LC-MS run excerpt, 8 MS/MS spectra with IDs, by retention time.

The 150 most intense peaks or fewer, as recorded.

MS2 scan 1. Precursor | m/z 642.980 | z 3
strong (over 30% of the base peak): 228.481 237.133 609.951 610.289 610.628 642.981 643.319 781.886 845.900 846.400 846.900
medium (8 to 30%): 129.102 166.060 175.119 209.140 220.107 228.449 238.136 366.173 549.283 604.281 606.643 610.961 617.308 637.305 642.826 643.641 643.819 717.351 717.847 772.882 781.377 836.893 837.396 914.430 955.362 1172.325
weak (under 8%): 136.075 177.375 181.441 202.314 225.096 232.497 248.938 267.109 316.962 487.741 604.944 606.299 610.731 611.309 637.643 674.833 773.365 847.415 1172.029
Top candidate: VHEQSGERESELSAVNR, high, 90%
Monoisotopic mass: 1925.9191 Da
Explained intensity: 64%
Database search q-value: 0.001
Source protein: Rho GTPase-activating protein 21 (ARHGAP21, Q5T5U3)
Measured neutral mass: 1925.918 Da
Peaks accounted for:
175.119 y1
209.140 a2
237.133 b2
238.136 b2 iso1
366.173 b3
609.951 y16³⁺
610.289 y16³⁺ iso1
610.628 y16³⁺ iso2
610.961 y16³⁺ iso3
637.305 parent-NH3³⁺
637.643 parent-NH3³⁺ iso1
642.981 parent³⁺
643.319 parent³⁺ iso1
717.351 y13²⁺
717.847 y13²⁺ iso1
781.377 y14²⁺
836.893 y15-H2O²⁺
837.396 y15-NH3²⁺
845.900 y15²⁺
846.400 y15²⁺ iso1
846.900 y15²⁺ iso2
914.430 y16²⁺

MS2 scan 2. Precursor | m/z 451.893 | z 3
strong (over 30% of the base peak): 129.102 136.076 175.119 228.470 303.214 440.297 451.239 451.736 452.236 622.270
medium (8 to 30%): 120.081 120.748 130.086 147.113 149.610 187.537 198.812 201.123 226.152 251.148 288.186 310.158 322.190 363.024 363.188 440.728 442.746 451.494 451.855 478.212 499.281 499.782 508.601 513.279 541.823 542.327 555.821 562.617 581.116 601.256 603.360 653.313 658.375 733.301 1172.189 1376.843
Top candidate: LRVAYEGSDSEK, very high, 99%
Monoisotopic mass: 1352.6572 Da
Explained intensity: 32%
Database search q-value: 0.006
Source protein: Endonuclease III-like protein 1 (NTHL1, P78549)
Measured neutral mass: 1352.657 Da
Peaks accounted for:
129.102 y1-H2O
130.086 y1-NH3
136.076 Imm-Y
147.113 y1
363.188 y3
440.297 b4
478.212 y4
603.360 b5
622.270 y6
733.301 y7-H2O

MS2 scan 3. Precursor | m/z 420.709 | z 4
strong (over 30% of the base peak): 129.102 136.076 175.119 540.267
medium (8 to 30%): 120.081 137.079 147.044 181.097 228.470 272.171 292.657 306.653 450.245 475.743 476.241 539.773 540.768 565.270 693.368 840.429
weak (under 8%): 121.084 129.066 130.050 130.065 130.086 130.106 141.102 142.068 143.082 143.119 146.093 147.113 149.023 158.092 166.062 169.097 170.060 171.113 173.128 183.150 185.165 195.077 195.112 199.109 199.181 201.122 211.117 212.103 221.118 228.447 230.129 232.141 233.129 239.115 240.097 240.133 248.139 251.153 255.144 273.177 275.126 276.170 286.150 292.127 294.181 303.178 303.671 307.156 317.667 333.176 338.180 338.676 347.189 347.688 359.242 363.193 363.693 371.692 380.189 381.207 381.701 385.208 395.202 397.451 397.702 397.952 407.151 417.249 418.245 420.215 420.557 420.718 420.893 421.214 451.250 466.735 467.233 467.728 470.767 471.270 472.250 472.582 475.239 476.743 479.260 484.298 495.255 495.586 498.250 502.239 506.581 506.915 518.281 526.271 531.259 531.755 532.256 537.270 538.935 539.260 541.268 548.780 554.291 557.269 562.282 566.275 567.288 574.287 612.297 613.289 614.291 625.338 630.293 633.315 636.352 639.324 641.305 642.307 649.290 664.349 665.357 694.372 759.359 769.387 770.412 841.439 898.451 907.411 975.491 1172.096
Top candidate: AAREEQPEKDFFGR, high, 90%
Monoisotopic mass: 1678.8063 Da
Explained intensity: 11%
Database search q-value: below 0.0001
Source protein: Chromosome transmission fidelity protein 18 homolog (CHTF18, Q8WVB6)
Measured neutral mass: 1678.807 Da
Peaks accounted for:
120.081 Imm-F
121.084 Imm-F iso1
143.082 b2
158.092 y1-NH3
175.119 y1
232.141 y2
385.208 y6²⁺
498.250 y8²⁺
526.271 y4
539.260 b5-H2O
557.269 b5
562.282 y9²⁺
641.305 y5
642.307 y5 iso1
769.387 y6
898.451 y7

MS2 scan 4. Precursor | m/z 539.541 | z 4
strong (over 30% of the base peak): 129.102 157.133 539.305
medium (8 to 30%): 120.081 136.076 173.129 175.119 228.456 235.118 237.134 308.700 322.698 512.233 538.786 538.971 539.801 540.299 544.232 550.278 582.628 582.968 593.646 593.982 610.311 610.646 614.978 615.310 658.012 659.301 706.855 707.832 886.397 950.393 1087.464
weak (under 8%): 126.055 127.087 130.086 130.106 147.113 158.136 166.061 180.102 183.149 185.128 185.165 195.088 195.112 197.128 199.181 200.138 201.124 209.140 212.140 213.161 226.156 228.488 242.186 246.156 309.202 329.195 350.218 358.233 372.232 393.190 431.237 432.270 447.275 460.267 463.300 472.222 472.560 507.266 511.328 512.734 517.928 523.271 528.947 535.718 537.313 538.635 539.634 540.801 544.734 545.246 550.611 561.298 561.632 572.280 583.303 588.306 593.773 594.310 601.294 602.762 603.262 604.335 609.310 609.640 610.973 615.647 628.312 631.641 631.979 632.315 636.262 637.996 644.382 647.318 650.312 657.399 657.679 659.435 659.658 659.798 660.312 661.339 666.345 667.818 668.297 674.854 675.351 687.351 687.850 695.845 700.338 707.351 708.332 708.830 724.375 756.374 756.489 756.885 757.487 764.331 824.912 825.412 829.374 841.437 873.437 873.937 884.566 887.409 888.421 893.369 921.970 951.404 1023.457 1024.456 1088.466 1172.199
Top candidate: ALKPPHVILVHGEQNEM(+15.99)AR, very high, 99%
Monoisotopic mass: 2154.1368 Da
Explained intensity: 39%
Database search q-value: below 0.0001
Source protein: Cleavage and polyadenylation specificity factor subunit 3 (CPSF3, Q9UKF6)
Measured neutral mass: 2154.135 Da
Peaks accounted for:
157.133 a2
158.136 a2 iso1
175.119 y1
185.128 b2
197.128 b4-NH3²⁺
246.156 y2
322.698 b6²⁺
329.195 y3-CH4SO
350.218 internal-HVI
372.232 b7²⁺
393.190 y3
431.237 internal-PPHV
460.267 internal-KPPH
463.300 internal-HVIL
512.233 y9-CH4SO²⁺
512.734 y9-CH4SO²⁺ iso1
535.718 y9-NH3²⁺
544.232 y9²⁺
544.734 y9²⁺ iso1
550.278 y14³⁺
550.611 y14³⁺ iso1
572.280 y5-CH4SO
582.628 y15³⁺
582.968 y15³⁺ iso1
583.303 y15³⁺ iso2
593.773 y10²⁺
614.978 y16³⁺
615.310 y16³⁺ iso1
615.647 y16³⁺ iso2
644.382 b6
650.312 y11²⁺
657.679 y17³⁺
658.012 y17³⁺ iso1
674.854 y12-CH4SO²⁺
675.351 y12-CH4SO²⁺ iso1
700.338 y6-CH4SO
706.855 y12²⁺
707.351 y12²⁺ iso1
756.374 y13²⁺
764.331 y6
824.912 y14²⁺
825.412 y14²⁺ iso1
829.374 y7-CH4SO
841.437 y15-CH4SO²⁺
873.437 y15²⁺
873.937 y15²⁺ iso1
886.397 y8-CH4SO
893.369 y7
921.970 y16²⁺
950.393 y8
951.404 y8 iso1
1023.457 y9-CH4SO
1024.456 y9-CH4SO iso1
1087.464 y9
1088.466 y9 iso1

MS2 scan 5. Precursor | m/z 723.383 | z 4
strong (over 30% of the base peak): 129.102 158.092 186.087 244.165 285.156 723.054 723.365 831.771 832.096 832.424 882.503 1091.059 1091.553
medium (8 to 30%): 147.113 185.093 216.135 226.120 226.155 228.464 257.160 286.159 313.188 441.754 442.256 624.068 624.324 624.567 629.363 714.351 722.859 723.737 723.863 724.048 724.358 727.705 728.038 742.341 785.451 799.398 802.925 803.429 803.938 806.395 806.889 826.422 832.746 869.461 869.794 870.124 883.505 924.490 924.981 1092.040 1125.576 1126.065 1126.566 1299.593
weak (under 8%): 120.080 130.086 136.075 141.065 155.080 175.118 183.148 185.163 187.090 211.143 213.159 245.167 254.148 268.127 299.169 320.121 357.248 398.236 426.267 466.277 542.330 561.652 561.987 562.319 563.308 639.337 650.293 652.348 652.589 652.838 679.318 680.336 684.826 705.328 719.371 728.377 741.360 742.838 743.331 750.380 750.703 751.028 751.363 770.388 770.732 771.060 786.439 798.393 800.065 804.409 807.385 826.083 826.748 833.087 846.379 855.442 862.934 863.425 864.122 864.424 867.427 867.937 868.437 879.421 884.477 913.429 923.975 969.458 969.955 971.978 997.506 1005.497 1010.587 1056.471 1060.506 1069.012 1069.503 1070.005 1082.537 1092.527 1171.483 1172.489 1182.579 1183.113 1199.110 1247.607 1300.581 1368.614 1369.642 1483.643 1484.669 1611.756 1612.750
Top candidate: NAVLPSKPLQDREAMDDKPGVSGQLPK, very high, 99%
Monoisotopic mass: 2889.5018 Da
Explained intensity: 46%
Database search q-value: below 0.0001
Source protein: Zinc finger and BTB domain-containing protein 21 (ZBTB21, Q9ULJ3)
Measured neutral mass: 2889.503 Da
Peaks accounted for:
129.102 y1-H2O
130.086 y1-NH3
147.113 y1
155.080 internal-PG
158.092 a2
183.148 internal-LP-CO
185.093 internal-PS
185.163 internal-VL-CO
186.087 b2
187.090 b2 iso1
211.143 internal-LP
213.159 internal-VL
216.135 internal-SK
226.155 y2-H2O
244.165 y2
245.167 y2 iso1
254.148 internal-PGV
257.160 a3
268.127 b3-NH3
285.156 b3
286.159 b3 iso1
299.169 internal-GQL
313.188 internal-PSK
357.248 y3
398.236 b4
441.754 y9²⁺
442.256 y9²⁺ iso1
542.330 y5
563.308 y11²⁺
629.363 y6
652.348 y24⁴⁺
727.705 y20³⁺
728.038 y20³⁺ iso1
728.377 y20³⁺ iso2
770.388 y21³⁺
785.451 y8
799.398 y22³⁺
831.771 y23³⁺
855.442 y16-H2O²⁺
864.424 y16²⁺
869.461 y24³⁺
869.794 y24³⁺ iso1
870.124 y24³⁺ iso2
882.503 y9
883.505 y9 iso1
913.429 y17-NH3²⁺
1010.587 y10
1082.537 y20-NH3²⁺
1091.059 y20²⁺
1091.553 y20²⁺ iso1

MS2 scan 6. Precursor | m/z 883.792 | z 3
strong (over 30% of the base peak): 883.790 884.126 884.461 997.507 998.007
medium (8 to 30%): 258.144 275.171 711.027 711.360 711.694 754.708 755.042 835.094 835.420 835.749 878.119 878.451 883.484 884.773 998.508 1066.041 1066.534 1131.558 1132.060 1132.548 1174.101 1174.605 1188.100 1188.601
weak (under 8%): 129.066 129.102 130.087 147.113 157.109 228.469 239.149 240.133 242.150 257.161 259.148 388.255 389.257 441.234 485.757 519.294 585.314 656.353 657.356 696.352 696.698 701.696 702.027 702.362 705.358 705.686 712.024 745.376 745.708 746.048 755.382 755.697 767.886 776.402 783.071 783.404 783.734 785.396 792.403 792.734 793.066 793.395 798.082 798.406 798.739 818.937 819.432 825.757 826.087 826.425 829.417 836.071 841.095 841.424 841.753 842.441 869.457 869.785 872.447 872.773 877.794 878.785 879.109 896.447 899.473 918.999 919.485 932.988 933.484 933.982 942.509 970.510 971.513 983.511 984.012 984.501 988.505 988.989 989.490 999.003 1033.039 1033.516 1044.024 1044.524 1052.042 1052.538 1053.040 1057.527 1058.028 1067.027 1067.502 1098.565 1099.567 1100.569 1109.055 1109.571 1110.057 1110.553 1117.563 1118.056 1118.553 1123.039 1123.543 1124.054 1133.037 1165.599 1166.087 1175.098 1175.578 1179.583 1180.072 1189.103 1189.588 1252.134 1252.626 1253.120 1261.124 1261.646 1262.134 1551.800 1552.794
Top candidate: RLWEAVSGAQPVGREEVEHMIQK, very high, 99%
Monoisotopic mass: 2648.3493 Da
Explained intensity: 65%
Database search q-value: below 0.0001
Source protein: Zinc finger protein 346 (ZNF346, Q9UL40)
Measured neutral mass: 2648.354 Da
Peaks accounted for:
129.066 internal-GA
129.102 y1-H2O
130.087 y1-NH3
147.113 y1
242.150 internal-IQ
257.161 y2-H2O
258.144 y2-NH3
259.148 y2-NH3 iso1
275.171 y2
388.255 y3
389.257 y3 iso1
441.234 b8-H2O²⁺
485.757 b9²⁺
519.294 y4
585.314 b4
656.353 b5
657.356 b5 iso1
767.886 y13-NH3²⁺
776.402 y13²⁺
785.396 y6
818.937 b15²⁺
819.432 b15²⁺ iso1
877.794 parent-H2O³⁺
878.119 parent-NH3³⁺
878.451 parent-NH3³⁺ iso1
878.785 parent-NH3³⁺ iso2
883.790 parent³⁺
884.126 parent³⁺ iso1
884.461 parent³⁺ iso2
899.473 b8
932.988 b17²⁺
933.484 b17²⁺ iso1
933.982 b17²⁺ iso2
942.509 a9
970.510 b9
971.513 b9 iso1
988.505 b18-H2O²⁺
988.989 b18-NH3²⁺
989.490 b18-NH3²⁺ iso1
997.507 b18²⁺
998.007 b18²⁺ iso1
998.508 b18²⁺ iso2
999.003 b18²⁺ iso3
1033.039 y19²⁺
1057.527 b19-NH3²⁺
1058.028 b19-NH3²⁺ iso1
1066.041 b19²⁺
1066.534 b19²⁺ iso1
1067.027 b19²⁺ iso2
1098.565 b10
1099.567 b10 iso1
1100.569 b10 iso2
1123.039 b20-NH3²⁺
1123.543 b20-NH3²⁺ iso1
1124.054 b20-NH3²⁺ iso2
1131.558 b20²⁺
1132.060 b20²⁺ iso1
1179.583 b21-NH3²⁺
1188.100 b21²⁺
1188.601 b21²⁺ iso1
1189.103 b21²⁺ iso2
1252.134 b22²⁺
1252.626 b22²⁺ iso1
1253.120 b22²⁺ iso2
1551.800 y13
1552.794 y13 iso1

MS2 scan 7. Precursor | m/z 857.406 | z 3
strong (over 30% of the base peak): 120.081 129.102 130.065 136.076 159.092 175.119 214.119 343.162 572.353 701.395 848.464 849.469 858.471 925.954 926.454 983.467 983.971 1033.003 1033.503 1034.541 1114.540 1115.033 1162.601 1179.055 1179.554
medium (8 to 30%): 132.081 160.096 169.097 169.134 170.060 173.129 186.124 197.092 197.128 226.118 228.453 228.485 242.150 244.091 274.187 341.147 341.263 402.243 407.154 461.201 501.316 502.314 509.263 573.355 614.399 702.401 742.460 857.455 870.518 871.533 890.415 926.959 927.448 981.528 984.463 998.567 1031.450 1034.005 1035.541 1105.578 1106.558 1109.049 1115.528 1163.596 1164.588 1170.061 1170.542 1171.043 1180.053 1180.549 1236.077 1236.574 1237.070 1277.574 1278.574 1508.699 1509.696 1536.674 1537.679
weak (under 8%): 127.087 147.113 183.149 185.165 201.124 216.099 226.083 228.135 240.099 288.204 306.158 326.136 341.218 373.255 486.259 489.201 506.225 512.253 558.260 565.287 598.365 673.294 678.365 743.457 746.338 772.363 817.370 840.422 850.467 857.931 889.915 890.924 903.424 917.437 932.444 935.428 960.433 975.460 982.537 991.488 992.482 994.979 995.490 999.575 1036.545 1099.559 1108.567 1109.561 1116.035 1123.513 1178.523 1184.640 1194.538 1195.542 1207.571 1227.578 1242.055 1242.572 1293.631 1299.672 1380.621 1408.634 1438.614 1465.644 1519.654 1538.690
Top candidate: VNEYVDARDTNMGAWFEAQVVR, very high, 99%
Monoisotopic mass: 2569.2020 Da
Explained intensity: 65%
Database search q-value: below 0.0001
Source protein: E3 ubiquitin-protein ligase UHRF1 (UHRF1, Q96T88)
Measured neutral mass: 2569.196 Da
Peaks accounted for:
120.081 Imm-F
136.076 Imm-Y
159.092 Imm-W
160.096 Imm-W iso1
175.119 y1
186.124 a2
197.092 b2-NH3
214.119 b2
216.099 internal-TN
226.083 internal-NE-H2O
228.135 internal-QV
244.091 internal-NE
274.187 y2
326.136 b3-NH3
343.162 b3
373.255 y3
407.154 internal-NEY
489.201 b4-NH3
501.316 y4
506.225 b4
509.263 y8-NH3²⁺
572.353 y5
573.355 y5 iso1
701.395 y6
702.401 y6 iso1
848.464 y7
849.469 y7 iso1
850.467 y7 iso2
917.437 y16-NH3²⁺
925.954 y16²⁺
926.454 y16²⁺ iso1
926.959 y16²⁺ iso2
983.467 y17²⁺
983.971 y17²⁺ iso1
1033.003 y18²⁺
1033.503 y18²⁺ iso1
1034.005 y18²⁺ iso2
1034.541 y8
1035.541 y8 iso1
1036.545 y8 iso2
1105.578 y9
1114.540 y19²⁺
1115.033 y19²⁺ iso1
1115.528 y19²⁺ iso2
1116.035 y19²⁺ iso3
1162.601 y10
1163.596 y10 iso1
1170.061 y20-H2O²⁺
1170.542 y20-NH3²⁺
1171.043 y20-NH3²⁺ iso1
1179.055 y20²⁺
1179.554 y20²⁺ iso1
1180.053 y20²⁺ iso2
1180.549 y20²⁺ iso3
1236.077 y21²⁺
1236.574 y21²⁺ iso1
1237.070 y21²⁺ iso2
1277.574 b11
1278.574 b11 iso1
1293.631 y11
1465.644 b13
1519.654 b14-NH3
1536.674 b14
1537.679 b14 iso1
1538.690 b14 iso2

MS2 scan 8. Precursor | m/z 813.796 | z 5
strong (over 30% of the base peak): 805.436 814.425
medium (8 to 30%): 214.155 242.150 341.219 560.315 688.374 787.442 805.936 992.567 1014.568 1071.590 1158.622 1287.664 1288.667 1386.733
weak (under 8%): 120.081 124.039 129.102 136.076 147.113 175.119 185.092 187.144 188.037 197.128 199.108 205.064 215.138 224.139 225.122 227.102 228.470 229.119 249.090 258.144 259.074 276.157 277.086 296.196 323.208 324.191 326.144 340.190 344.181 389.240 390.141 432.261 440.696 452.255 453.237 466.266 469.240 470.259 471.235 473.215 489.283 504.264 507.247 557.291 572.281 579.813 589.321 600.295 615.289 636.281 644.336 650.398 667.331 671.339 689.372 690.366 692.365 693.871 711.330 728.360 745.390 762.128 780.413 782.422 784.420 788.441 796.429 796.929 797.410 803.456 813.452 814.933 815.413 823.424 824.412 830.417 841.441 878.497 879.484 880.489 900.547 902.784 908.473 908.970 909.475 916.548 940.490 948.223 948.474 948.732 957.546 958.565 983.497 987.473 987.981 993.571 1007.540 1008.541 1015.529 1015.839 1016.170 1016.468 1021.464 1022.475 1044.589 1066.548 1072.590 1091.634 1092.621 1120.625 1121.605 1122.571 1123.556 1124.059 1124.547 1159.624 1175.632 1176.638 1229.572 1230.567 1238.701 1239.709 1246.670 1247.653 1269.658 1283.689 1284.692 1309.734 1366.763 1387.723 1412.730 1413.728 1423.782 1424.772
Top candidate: M(+15.99)EPENKYLPELMAEKDSLDPSFTHAMQLLTAEIEK, high, 85%
Monoisotopic mass: 4063.9469 Da
Explained intensity: 16%
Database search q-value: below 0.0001
Source protein: KH domain-containing, RNA-binding, signal transduction-associated protein 1 (KHDRBS1, Q07666)
Measured neutral mass: 4063.944 Da
Peaks accounted for:
120.081 Imm-F
129.102 y1-H2O
136.076 Imm-Y
147.113 y1
249.090 a2
258.144 y2-H2O
259.074 b2-H2O
276.157 y2
277.086 b2
340.190 internal-LPE
389.240 y3
469.240 internal-PENK
473.215 internal-SFTH
579.813 y10-NH3²⁺
589.321 y5
690.366 y6
692.365 y12²⁺
745.390 internal-PENKYL
803.456 y7
908.473 y16²⁺
908.970 y16²⁺ iso1
909.475 y16²⁺ iso2
1021.464 b8
1022.475 b8 iso1
1044.589 y9
1123.556 y20²⁺
1124.059 y20²⁺ iso1
1158.622 y10-NH3
1159.624 y10-NH3 iso1
1175.632 y10
1176.638 y10 iso1
1246.670 y11
Likely also present: GM(+15.99)GGAFVLVLYDEIK (2+, m/z 814.42): b2 205.064, y4 504.264, b7 636.281, y5 667.331, y6 780.413, y7 879.484, y8 992.567, y9 1091.634, y10 1238.701, y11 1309.734, y12 1366.763, y13 1423.782

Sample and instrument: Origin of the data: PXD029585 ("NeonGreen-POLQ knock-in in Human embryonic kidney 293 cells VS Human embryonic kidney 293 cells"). The origin of the sample is Homo sapiens. Protein digestion was performed with trypsin. Acquired on Orbitrap Exploris 480 with HCD.